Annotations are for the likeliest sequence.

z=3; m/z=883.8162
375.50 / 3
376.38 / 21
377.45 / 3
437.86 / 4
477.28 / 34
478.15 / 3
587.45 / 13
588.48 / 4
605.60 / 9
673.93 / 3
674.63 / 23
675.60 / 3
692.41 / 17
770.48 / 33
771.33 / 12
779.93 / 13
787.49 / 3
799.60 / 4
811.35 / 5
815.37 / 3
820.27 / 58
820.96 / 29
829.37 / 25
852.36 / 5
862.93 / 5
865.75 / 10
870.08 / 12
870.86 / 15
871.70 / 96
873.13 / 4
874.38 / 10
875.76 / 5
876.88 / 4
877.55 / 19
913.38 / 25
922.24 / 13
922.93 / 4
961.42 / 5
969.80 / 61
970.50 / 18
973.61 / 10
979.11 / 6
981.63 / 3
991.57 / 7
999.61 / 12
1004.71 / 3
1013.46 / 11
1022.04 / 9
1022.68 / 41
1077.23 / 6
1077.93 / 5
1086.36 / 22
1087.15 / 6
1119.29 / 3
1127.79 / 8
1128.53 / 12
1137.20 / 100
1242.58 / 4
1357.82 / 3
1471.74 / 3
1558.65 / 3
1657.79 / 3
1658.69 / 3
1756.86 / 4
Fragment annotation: 376.38 is y1, 477.28 is y2, 605.60 is y3, 692.41 is y4, 991.57 is y7, 799.60 is b5, 999.61 is b7, 1242.58 is b9, 1357.82 is b10, 1471.74 is b11, 1558.65 is b12, 779.93 is b12++, 1657.79 is b13, 829.37 is b13++, 1756.86 is b14, 922.24 is b15++, 979.11 is b16++, 1022.68 is b17++, 1086.36 is b18++, 1137.20 is b19++, 587.45 is y3-H2O, 787.49 is y5-H2O, 874.38 is y6-H2O, 973.61 is y7-H2O, 873.13 is y14-H2O++, 820.27 is b13-H2O++, 870.08 is b14-H2O++, 913.38 is b15-H2O++, 969.80 is b16-H2O++, 1013.46 is b17-H2O++, 1128.53 is b19-H2O++ or b19-NH3++, 877.55 is precursor-H2O+++, 377.45 is y1 isotope, 478.15 is y2 isotope, 588.48 is y3-H2O isotope, 1658.69 is b13 isotope
Assignment: [TMT6plex]-LIVDESINEDNSVVSLSQTK[TMT6plex] picked at isotope +1 (confidence 99%)
Modified residues: a TMT 6/10/11-plex tag on the N-terminus and a TMT 6/10/11-plex tag on K20
Formula: C108[13C]8H196N26[15N]2O41
Intensity explained: 65%
Protein: Transitional endoplasmic reticulum ATPase (VCP, A0A671VWG5)

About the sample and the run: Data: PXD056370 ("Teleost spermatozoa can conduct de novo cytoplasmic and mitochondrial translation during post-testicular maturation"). Taxonomy: Sparus aurata. Peptides were produced with trypsin as the protease. The experiment used CID for fragmentation. The fragment scans are low resolution (about ±0.5 m/z).